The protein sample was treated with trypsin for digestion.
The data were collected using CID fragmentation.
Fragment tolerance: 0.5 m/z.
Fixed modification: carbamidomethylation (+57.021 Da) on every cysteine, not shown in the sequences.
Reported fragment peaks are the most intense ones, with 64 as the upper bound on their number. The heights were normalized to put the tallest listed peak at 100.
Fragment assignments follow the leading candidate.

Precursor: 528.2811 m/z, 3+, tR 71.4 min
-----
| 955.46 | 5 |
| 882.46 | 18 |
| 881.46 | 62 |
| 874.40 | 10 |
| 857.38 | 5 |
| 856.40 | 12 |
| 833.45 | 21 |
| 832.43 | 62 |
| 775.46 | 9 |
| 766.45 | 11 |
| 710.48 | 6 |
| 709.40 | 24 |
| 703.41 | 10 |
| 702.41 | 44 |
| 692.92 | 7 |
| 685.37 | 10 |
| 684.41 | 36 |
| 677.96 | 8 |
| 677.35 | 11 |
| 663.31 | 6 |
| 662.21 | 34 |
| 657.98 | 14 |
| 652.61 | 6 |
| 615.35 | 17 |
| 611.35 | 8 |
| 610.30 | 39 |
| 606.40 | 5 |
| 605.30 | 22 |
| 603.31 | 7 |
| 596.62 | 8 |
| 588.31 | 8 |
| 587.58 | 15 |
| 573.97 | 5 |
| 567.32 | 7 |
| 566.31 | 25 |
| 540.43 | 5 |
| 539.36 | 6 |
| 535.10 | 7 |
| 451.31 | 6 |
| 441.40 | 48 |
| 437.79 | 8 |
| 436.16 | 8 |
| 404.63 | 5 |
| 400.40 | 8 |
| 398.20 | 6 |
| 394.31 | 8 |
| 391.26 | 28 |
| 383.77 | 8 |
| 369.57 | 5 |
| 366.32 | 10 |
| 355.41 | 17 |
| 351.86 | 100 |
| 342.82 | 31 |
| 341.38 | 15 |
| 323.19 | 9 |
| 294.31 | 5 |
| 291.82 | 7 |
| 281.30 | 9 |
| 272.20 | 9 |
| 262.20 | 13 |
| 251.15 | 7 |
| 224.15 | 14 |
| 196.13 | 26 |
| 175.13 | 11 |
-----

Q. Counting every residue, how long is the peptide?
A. It has 14 residues.

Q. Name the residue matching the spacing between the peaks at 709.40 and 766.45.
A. The difference is 57.05, which corresponds to glycine (G), residue mass 57.02.

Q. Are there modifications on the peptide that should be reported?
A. Yes (oxidation on M3).

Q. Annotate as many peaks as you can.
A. [(175.13, "y1 +R"), (262.20, "y2 +S"), (391.26, "y3 +E"), (196.13, "y3++"), (605.30, "y5 +TI"), (702.41, "y6 +P"), (351.86, "y6++"), (874.40, "y8 +GD"), (437.79, "y8++"), (251.15, "b2 +IH"), (398.20, "b3 +M(+15.99)"), (610.30, "b5 +VI"), (709.40, "b6 +V"), (355.41, "b6++"), (766.45, "b7 +G"), (383.77, "b7++"), (881.46, "b8 +D"), (441.40, "b8++"), (684.41, "y6-H2O"), (400.40, "y7-H2O++"), (856.40, "y8-H2O"), (955.46, "y9-H2O"), (657.98, "y12-H2O++"), (606.40, "y5 13C"), (611.35, "b5 13C"), (703.41, "y6 13C"), (710.48, "b6 13C"), (882.46, "b8 13C")]

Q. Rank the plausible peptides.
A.
1. IHM(+15.99)VIVGDPTIESR | very high, 99%

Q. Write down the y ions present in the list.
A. y1, y2, y3, y5, y6 and y8.

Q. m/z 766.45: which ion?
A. At m/z 766.45 the ion is b7, which denotes the first 7 residues (IHMVIVG), charge 1+.

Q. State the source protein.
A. Glycosyltransferase (B9G79_09745, A0A1Z3N8M8, Bdellovibrio bacteriovorus), residues 222 to 235.

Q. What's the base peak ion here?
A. What appears at m/z 351.86 is y6++, namely the last 6 residues (PTIESR), charge 2+.